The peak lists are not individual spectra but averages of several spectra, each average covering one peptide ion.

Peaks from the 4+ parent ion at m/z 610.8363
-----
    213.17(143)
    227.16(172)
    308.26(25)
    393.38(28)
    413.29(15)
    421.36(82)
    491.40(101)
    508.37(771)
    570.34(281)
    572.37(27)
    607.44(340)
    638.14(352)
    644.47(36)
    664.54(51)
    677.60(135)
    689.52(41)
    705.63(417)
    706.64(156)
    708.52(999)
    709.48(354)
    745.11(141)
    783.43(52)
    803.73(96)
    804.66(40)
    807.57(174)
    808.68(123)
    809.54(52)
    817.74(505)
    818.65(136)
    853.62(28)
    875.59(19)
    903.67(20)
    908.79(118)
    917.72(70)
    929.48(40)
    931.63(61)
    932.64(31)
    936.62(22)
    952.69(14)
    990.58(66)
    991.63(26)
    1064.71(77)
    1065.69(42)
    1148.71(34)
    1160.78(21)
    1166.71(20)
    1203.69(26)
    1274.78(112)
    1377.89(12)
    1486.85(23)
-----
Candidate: KRPPLIPEIDDPDFVTVYGIR
Match confidence: 90%
Close rivals: none in contention
Modifications: none
Molecular formula: C113H178N28O32
Theoretical neutral mass: 2439.3162 Da
Explained intensity: 71%
Order taken from the database: K1-I6, P7-E8, I9-D11, P12-D13, Y18-R21
Fragment assignments: y4-NH3 (491.40); y4 (508.37); y5 (607.44); b11++ (638.14); a6 or b12-H2O++ (677.60); b6 (705.63); b6 isotope (706.64); y6 (708.52); y6 isotope (709.48); y7 (807.57); b14++ (817.74); b16-H2O++ (908.79); b16++ (917.72); b8 (931.63); b8 isotope (932.64); y8-H2O (936.62); y10-H2O (1148.71); y10 (1166.71); b11 (1274.78); b13 (1486.85)

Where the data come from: The material is from Zea mays. Fragmentation | HCD. Fragments were measured at unit resolution, so match them within 0.5 m/z.